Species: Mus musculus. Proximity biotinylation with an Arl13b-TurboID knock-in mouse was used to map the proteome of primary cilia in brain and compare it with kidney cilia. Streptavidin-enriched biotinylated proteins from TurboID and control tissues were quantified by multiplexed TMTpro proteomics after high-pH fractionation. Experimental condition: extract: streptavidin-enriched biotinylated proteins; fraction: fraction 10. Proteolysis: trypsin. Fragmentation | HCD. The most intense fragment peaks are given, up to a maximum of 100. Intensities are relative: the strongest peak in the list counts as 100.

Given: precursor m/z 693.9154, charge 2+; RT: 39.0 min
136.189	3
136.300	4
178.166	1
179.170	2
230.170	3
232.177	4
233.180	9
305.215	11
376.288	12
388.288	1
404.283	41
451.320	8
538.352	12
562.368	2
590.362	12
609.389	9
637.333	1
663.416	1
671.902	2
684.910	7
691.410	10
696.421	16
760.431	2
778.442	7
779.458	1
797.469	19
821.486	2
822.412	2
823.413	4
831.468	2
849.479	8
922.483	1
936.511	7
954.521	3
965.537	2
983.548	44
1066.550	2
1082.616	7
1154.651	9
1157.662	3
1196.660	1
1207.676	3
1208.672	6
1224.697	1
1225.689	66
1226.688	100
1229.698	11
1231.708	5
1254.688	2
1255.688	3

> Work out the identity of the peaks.
y6 at 983.548; b1 at 404.283; y5 at 797.469; y4 at 696.421; a1 at 376.288; y2 at 538.352; b2 at 590.362; tag ion at 305.215; b3 at 691.410; y3 at 609.389; b5 at 849.479; y1 at 451.320; b4 at 778.442; b6 at 936.511; parent-18^2 at 684.910; a2 at 562.368; b5-18 at 831.468; y6-18 at 965.537; b4-18 at 760.431; a5 at 821.486; y5-18 at 779.458; a3 at 663.416

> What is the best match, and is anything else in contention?
(tmtpro)-VWTSASK(tmtpro) (confidence 0.99)